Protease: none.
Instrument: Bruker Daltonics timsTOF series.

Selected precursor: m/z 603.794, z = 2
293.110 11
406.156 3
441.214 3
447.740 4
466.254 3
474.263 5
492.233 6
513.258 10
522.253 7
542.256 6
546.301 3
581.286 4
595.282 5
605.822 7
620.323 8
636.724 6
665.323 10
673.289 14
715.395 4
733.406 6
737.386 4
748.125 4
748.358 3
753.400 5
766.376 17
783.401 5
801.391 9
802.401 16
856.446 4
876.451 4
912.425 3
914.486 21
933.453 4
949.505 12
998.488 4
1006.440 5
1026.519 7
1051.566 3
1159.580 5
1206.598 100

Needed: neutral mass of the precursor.
1205.573 Da, from (m/z − 1.00728) × 2.

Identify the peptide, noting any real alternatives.
YEIKMTKMY 99%

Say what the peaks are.
  293.11 b2
  441.21 y3
  447.74 b7++
  474.26 internal IKMT
  492.23 internal MTKM
  513.26 b8++
  522.25 y8++
  542.26 y4
  595.28 prec-NH3++
  665.32 b5
  673.29 y5
  748.36 b6-H2O
  766.38 b6
  783.40 y6-H2O
  801.39 y6
  876.45 b7-H2O
  914.49 y7
  1026.52 y8-NH3

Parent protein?
Metalloproteinase inhibitor 1 (TIMP1, P01033), residues 61 to 69.

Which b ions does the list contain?
b2, b5, b6, b7 and b8.

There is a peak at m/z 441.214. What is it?
The peak at m/z 441.214 comes from y3, that is, the last 3 residues (KMY), charge 1+.